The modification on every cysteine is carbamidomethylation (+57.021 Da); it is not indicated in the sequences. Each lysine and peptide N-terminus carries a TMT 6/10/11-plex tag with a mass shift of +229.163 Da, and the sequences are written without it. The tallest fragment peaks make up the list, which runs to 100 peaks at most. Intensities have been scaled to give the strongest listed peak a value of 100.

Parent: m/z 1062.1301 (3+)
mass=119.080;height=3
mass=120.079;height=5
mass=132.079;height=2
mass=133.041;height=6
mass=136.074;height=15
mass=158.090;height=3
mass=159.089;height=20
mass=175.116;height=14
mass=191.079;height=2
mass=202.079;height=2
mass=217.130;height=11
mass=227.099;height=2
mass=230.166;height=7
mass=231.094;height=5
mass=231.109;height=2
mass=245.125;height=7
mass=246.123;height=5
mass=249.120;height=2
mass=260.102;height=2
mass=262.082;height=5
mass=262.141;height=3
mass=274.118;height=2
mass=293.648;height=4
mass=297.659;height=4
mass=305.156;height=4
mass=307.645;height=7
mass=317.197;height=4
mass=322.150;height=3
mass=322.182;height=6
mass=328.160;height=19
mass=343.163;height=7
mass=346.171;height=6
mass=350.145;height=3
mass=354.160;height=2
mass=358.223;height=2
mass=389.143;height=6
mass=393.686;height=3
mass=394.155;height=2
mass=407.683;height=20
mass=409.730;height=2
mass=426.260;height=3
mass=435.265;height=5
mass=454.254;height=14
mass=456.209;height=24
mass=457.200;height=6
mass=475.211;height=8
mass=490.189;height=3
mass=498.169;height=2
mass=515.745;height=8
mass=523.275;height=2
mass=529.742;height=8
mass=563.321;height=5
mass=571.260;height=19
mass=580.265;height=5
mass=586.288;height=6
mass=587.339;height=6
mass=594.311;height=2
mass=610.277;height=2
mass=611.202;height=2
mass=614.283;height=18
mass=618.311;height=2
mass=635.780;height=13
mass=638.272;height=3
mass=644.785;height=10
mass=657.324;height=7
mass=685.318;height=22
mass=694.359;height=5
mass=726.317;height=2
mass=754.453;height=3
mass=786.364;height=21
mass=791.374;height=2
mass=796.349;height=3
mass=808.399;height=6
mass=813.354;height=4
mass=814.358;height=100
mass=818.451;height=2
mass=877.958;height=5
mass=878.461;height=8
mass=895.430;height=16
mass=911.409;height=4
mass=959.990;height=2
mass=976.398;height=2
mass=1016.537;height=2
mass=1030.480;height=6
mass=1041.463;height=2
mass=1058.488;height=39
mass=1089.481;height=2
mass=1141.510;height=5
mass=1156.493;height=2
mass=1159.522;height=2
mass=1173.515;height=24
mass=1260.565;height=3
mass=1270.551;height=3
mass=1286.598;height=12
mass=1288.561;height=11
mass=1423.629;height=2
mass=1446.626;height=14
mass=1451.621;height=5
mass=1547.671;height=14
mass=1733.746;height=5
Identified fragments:
175.116,y1
322.182,y2
435.265,y3
563.321,y4
694.359,y5
808.399,y6
895.430,y7
1173.515,y9
1286.598,y10
1446.626,y11
1547.671,y12
1733.746,y13
317.197,b1
454.254,b2
614.283,b3
307.645,b3^2
685.318,b4
343.163,b4^2
814.358,b5
407.683,b5^2
911.409,b6
456.209,b6^2
529.742,b7^2
1159.522,b8
580.265,b8^2
1288.561,b9
644.785,b9^2
1451.621,b10
726.317,b10^2
158.090,y1-17
305.156,y2-17
791.374,y6-17
1041.463,y8-17
1156.493,y9-17
796.349,b5-18
1141.510,b8-18
571.260,b8-18^2
1270.551,b9-18
635.780,b9-18^2
426.260,a2
586.288,a3
657.324,a4
786.364,a5
1260.565,a9
1423.629,a10
202.079,int(SN)
217.130,int(PF-28)
227.099,int(EP)
231.094,int(TE)
231.109,int(FT-18)
245.125,int(PF)
246.123,int(CL-28)
249.120,int(FT)
260.102,int(MQ)
262.082,int(TC)
274.118,int(CL)
322.150,int(YW-28)
328.160,int(PFT-18)
346.171,int(PFT)
350.145,int(YW)
389.143,int(CLD)
394.155,int(TEY)
475.211,int(EPFT)
490.189,int(TCLD)
498.169,int(HCAE)
638.272,int(PFTEY)
120.079,immonium F
133.041,immonium C(cam)
136.074,immonium Y
159.089,immonium W
230.166,tag ion
Putative IDs:
1) SHCAEPFTEYWTCLDYSNMQLFR (0.99)
Mods: only the fixed ones
Calculated monoisotopic mass: 3183.4092 Da
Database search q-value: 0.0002
Protein's organism: Mus musculus
Neutral mass: 3183.368 Da
Order not fixed by the main ion series: D15-Y16

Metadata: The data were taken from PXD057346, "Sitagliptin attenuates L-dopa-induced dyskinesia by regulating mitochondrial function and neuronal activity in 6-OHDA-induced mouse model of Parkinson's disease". The sample analysed here came from Mus musculus. Digestion: trypsin. Precursors were fragmented using HCD; instrument: Orbitrap Exploris 240.